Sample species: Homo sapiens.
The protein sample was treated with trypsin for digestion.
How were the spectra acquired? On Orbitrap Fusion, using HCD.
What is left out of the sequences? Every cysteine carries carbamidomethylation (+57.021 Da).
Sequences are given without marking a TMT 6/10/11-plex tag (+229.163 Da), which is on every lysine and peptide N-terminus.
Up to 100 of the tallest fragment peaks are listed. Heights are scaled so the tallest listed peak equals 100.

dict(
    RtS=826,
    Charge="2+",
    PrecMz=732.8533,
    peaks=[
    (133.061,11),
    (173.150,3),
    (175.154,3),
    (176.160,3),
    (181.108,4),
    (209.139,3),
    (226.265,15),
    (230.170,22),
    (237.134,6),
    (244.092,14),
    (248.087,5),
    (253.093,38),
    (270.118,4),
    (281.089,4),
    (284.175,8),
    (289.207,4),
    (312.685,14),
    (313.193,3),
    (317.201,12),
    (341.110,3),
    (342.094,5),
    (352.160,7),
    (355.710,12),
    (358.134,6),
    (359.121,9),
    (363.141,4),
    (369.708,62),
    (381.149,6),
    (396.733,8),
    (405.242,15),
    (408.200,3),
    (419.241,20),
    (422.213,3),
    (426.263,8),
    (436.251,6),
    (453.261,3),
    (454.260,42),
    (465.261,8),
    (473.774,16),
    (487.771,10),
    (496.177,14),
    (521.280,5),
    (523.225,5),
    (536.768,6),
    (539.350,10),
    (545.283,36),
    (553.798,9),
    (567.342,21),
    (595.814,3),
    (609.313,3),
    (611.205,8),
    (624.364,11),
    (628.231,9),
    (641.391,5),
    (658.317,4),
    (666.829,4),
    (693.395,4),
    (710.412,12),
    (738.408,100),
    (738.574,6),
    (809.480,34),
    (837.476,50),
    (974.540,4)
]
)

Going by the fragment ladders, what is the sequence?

Neutral mass 1463.692 Da (precursor m/z 732.8533, 2+).

y fragments, read from the C-terminus, starting with one water and one proton (19.018):
y1 133.061: +114.043 = N
y2 248.087: +115.026 = D
y ion 628.231: +380.144 = residues left unassigned
Delta (MH+ - last y): 836.47 = residues left unassigned

b ions: N-terminus first, starting mass one proton (1.007):
b1 317.201: +316.194 = S with the terminal +229.16
b2 454.260: +137.059 = H
b3 567.342: +113.082 = L/I
b4 624.364: +57.022 = G
b5 738.408: +114.044 = N
b6 837.476: +99.068 = V
b7 974.540: +137.064 = H

The complement of y 248.087 lies 243.08 from b 974.540: a gap that may be D + Q, or E + N (this step gives no order)

So far the sequence reads SHLGNVH[243.08 Da]DN, with masses in place of the unread parts. Mass does not tell L from I, so L stands for either.

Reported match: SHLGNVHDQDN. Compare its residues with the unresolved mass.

DQ accounts for the 243.08 gap (calc. 243.086).
Total: 1463.696 Da calculated, 1463.692 Da from the precursor.

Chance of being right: 99%
Ions assigned:
- y1, 133.061
- y2, 248.087
- y5, 628.231
- b1, 317.201
- b2, 454.260
- b3, 567.342
- b4, 624.364
- b5, 738.408
- b5²⁺, 369.708
- b6, 837.476
- b6²⁺, 419.241
- b7, 974.540
- b7²⁺, 487.771
- b8²⁺, 545.283
- b9²⁺, 609.313
- b10²⁺, 666.829
- y3-H2O, 358.134
- y3-NH3, 359.121
- y5-NH3, 611.205
- b2-H2O, 436.251
- b8-NH3²⁺, 536.768
- b10-NH3²⁺, 658.317
- a1, 289.207
- a2, 426.263
- a3, 539.350
- a5, 710.412
- a6, 809.480
- internal-VH-CO, 209.139
- internal-VH, 237.134
- internal-DQ, 244.092
- internal-HD, 253.093
- internal-VHD, 352.160
- internal-HDQ, 381.149
- internal-GNVH, 408.200
- internal-HLGN, 422.213
- internal-HDQD, 496.177
- cleaved tag, 230.170